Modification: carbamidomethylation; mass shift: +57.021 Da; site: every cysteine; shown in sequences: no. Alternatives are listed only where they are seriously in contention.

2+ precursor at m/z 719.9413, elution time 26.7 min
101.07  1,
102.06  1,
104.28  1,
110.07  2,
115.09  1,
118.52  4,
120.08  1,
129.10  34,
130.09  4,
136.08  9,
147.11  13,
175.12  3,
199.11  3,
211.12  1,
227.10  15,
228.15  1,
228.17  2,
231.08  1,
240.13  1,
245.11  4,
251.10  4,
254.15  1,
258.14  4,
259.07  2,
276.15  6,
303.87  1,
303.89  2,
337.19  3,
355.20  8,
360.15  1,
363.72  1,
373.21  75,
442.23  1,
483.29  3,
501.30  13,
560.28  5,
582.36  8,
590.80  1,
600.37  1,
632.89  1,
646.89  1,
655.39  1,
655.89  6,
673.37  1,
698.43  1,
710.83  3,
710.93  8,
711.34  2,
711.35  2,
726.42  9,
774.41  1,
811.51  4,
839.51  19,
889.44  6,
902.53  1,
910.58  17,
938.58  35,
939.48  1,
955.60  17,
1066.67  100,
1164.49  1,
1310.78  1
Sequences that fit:
  ARLSNLALVKPEK, very strong, 99%
Modifications: none; Formula: C64H115N19O18; Calculated mass: 1437.8667 Da; Precursor error: +0.9 ppm; Share of listed intensity explained: 81%; Source protein: Programmed cell death protein 5 (PDCD5, O14737); Location: 54-66; Protein's organism: Homo sapiens; Neutral mass: 1437.868 Da
Identified fragments:
b10	1066.67
y3	373.21
b9	938.58
y1-H2O	129.10
b8	839.51
a9	910.58
PE internal	227.10
y4	501.30
y1	147.11
b7	726.42
y3-H2O	355.20
precursor-H2O++	710.93
b11++	582.36
y2	276.15
y1-NH3	130.09
y2-H2O	258.14
a8	811.51
PE-CO internal	199.11
y4-H2O	483.29
VK internal	228.17
imm. E	102.06
b7++	363.72
b12++	646.89
b2	228.15
b2-NH3	211.12
y5	600.37
b6	655.39
a7	698.43

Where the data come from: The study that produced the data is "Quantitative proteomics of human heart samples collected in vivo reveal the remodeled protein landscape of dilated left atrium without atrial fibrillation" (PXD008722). The analysed material came from Homo sapiens. Experimental condition: material: right atrium biopsy; clinical group: mitral valve regurgitation; fraction: 4. For digestion, trypsin was used. These are HCD spectra acquired on Q Exactive.